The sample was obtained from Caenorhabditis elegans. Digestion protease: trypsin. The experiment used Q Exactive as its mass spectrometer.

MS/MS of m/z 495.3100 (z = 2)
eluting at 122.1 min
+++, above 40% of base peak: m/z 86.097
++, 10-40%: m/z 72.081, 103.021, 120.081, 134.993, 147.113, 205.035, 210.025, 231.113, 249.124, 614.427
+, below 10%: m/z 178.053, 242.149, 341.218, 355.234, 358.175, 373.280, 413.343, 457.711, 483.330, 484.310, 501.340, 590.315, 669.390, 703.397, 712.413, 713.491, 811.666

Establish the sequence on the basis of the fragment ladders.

Since the precursor at m/z 495.3100 has charge 2+, its neutral mass is 988.605 Da.

Stepping through the y ions from the C-terminus, beginning from water plus a proton (19.018):
y1 147.113: +128.095 = K
y3 373.280: +226.167 = a gap consistent with L/I + L/I
y4 501.340: +128.060 = Q
y5 614.427: +113.087 = L/I
y6 713.491: +99.064 = V
Last y ion to MH+: 276.12 = perhaps E + F (order unknown)

So far the sequence reads {276.12}VLQ{226.167}K, with masses in place of the unread parts. Any L could be I.

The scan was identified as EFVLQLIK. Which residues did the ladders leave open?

276.12 Da is EF, whose residues add up to 276.111.
226.167 Da is LI, whose residues add up to 226.168.
Peptide mass: 988.596 Da (calculated).

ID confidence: very likely, 90%
Explained peaks: 147.11 (y1); 373.28 (y3); 501.34 (y4); 614.43 (y5); 713.49 (y6); 483.33 (y4-H2O); 484.31 (y4-NH3); 358.18 (b3-H2O); 249.12 (a2); 242.15 (int. LQ); 341.22 (int. VLQ); 355.23 (int. LQL); 72.08 (imm V); 86.10 (imm L/I); 120.08 (imm F)